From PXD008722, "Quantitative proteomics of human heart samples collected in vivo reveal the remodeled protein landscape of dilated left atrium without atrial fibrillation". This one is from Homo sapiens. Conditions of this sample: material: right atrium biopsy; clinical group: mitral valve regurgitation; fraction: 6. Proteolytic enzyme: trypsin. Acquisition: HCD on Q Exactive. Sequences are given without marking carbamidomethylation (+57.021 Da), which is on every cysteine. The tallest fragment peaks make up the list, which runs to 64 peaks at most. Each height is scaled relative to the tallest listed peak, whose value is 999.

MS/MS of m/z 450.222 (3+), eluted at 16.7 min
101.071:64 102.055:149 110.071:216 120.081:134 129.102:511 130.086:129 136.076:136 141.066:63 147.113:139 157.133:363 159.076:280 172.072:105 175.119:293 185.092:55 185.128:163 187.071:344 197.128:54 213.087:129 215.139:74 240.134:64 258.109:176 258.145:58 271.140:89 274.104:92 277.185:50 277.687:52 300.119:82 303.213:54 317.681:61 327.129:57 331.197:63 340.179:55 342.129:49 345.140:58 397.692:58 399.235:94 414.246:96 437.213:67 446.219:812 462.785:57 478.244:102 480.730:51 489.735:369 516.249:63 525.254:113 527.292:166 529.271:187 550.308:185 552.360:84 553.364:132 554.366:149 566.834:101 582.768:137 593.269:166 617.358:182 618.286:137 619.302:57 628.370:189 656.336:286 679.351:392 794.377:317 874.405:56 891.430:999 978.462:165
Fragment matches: 175.119 (y1); 303.213 (y2); 550.308 (y4); 679.351 (y5); 340.179 (y5^2); 794.377 (y6); 397.692 (y6^2); 891.430 (y7); 446.219 (y7^2); 978.462 (y8); 489.735 (y8^2); 525.254 (y9^2); 582.768 (y10^2); 618.286 (y11^2); 185.128 (b2); 874.405 (y7-17); 437.213 (y7-18^2); 480.730 (y8-18^2); 516.249 (y9-18^2); 157.133 (a2); 141.066 (int(AS-18)); 159.076 (int(AS)); 185.092 (int(SP)); 187.071 (int(AD)); 213.087 (int(PD)); 258.109 (int(ADA)); 274.104 (int(DAS)); 300.119 (int(SPD)); 342.129 (int(PDE)); 345.140 (int(ADAS)); 102.055 (immonium E)
Sequence: IADASPDEGW[Trp->Kynurenin]KR, probability 90%
Monoisotopic mass: 1347.6419 Da
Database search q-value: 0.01
Protein: Titin (TTN, Q8WZ42)
Precursor neutral mass: 1347.644 Da
Stretches of unproven order: G9-W10